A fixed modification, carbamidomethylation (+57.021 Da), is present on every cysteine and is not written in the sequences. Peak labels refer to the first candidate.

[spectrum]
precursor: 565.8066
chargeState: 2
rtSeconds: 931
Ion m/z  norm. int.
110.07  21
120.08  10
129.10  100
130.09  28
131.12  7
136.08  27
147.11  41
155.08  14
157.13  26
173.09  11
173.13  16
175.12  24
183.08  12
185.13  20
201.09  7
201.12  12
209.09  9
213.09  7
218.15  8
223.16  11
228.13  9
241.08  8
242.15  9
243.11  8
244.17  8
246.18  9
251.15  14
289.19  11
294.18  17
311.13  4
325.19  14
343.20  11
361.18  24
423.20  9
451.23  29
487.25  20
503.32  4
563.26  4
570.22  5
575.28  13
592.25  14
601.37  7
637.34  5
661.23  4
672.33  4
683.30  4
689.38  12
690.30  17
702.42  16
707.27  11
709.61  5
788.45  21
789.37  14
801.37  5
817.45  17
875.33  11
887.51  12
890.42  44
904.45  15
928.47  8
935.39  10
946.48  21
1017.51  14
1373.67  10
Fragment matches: 147.11 y1, 246.18 y2, 601.37 y6, 702.42 y7, 817.45 y8, 946.48 y9, 1017.51 y10, 185.13 b2, 129.10 y1-H2O, 130.09 y1-NH3, 343.20 y7-NH3²⁺, 928.47 y9-H2O, 157.13 a2, 243.11 int GGQ
Proposed peptide: LAEDTGGQLVK (0.99)
PTMs: none
Elemental formula: C48H83N13O18
Mass error: +0.7 ppm
Explained intensity: 35%
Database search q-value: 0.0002
Taxon: Apis mellifera
Precursor neutral mass: 1129.599 Da
Likely co-fragmented peptide: IQTVDVDGER, charge 2, m/z 566.29; its peaks: 175.12 y1, 242.15 b2, 361.18 y3, 575.28 y5, 690.30 y6, 789.37 y7, 890.42 y8

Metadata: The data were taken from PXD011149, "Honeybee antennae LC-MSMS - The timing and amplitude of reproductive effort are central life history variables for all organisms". The specimen is from Apis mellifera. Enzyme used for proteolysis: trypsin. MS used: Q Exactive.